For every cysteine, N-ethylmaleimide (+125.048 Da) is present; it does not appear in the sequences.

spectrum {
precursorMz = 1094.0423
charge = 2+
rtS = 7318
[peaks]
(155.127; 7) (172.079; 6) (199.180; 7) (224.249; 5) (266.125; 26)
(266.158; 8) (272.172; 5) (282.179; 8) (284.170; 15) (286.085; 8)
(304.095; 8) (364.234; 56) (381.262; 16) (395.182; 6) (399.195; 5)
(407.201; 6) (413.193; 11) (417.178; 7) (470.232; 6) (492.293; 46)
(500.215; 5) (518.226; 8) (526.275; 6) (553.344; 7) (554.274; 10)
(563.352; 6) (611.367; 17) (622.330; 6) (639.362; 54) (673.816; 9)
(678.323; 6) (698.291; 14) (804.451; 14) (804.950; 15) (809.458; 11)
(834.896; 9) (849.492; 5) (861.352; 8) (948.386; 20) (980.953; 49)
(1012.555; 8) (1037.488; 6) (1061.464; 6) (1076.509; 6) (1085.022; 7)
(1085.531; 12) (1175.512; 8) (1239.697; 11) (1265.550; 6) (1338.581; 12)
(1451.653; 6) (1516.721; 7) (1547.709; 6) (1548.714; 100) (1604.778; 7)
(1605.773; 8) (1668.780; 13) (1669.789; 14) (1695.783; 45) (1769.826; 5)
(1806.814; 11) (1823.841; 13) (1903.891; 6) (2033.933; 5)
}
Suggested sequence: ILHQFPLYNISYCADEK[Label:13C(6)15N(2)]
Reliability: very strong, 99%
PTMs: a heavy SILAC label on K17
Formula: C95[13C]6H147N21[15N]2O29S
Share of listed intensity explained: 71%
Cleavages seen: 16 of 16
Protein match: PTB domain-containing adapter protein ced-6 (ced-6, Q7JUY7)
Taxon: Drosophila melanogaster
Residues the ladder does not order: none
Fragment annotation: y12 1548.714; b3 364.234; b5 639.362; y15^2 980.953; b4 492.293; y13 1695.783; HQ internal 266.125; y7 948.386; a5 611.367; y2 284.170; y5 698.291; y14 1823.841; precursor-NH3^2 1085.531; y10 1338.581; y14-NH3 1806.814; HQF internal 413.193; b10 1239.697; y2-H2O 266.158; y6 861.352; y9 1175.512; b8 1012.555; precursor-H2O^2 1085.022; y1 155.127; a2 199.180; b15 1903.891; y8 1061.464; y4 470.232; y16^2 1037.488; y11 1451.653; LHQF internal 526.275; b5-NH3 622.330; y3 399.195; b7 849.492

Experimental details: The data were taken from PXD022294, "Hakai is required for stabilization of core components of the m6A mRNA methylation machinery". Sample source (organism): Drosophila melanogaster. Sample details: strain: S2R+; material: cells; silac mix: Hakai knockdown (heavy) vs lacZ control knockdown (light), forward. Protein cleavage by trypsin. Acquisition details: instrument Q Exactive Plus, fragmentation HCD.